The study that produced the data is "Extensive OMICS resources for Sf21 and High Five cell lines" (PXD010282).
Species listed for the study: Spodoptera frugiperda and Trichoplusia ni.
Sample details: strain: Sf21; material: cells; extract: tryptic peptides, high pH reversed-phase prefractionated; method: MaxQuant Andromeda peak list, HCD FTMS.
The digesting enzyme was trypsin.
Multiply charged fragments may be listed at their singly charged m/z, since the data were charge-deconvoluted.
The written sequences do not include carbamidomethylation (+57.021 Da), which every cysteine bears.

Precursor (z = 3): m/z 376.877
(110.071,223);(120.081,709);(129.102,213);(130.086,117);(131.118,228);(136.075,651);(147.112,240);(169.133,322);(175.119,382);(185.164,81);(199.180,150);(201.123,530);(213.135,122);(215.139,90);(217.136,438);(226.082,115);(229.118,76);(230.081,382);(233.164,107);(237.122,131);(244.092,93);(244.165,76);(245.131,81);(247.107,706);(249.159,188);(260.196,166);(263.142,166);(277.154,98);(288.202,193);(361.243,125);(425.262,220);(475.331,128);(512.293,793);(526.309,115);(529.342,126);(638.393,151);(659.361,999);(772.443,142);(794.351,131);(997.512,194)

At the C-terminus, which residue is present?
Arginine, i.e. R.

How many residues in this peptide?
The peptide is 9 residues long.

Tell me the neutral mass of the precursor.
By the relation M = (m/z − 1.00728) × 3, M is 1127.609 Da.

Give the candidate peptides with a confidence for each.
LQDIFSHIR, confident

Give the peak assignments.
y5+ at 659.361, y4+ at 512.293, imm(F) at 120.081, y1+ at 175.119, imm(H) at 110.071, y3+ at 425.262, y8-H2O+ at 997.512, y2+ at 288.202, y6+ at 772.443, y3++ at 213.135

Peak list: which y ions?
y1, y2, y3, y4, y5 and y6.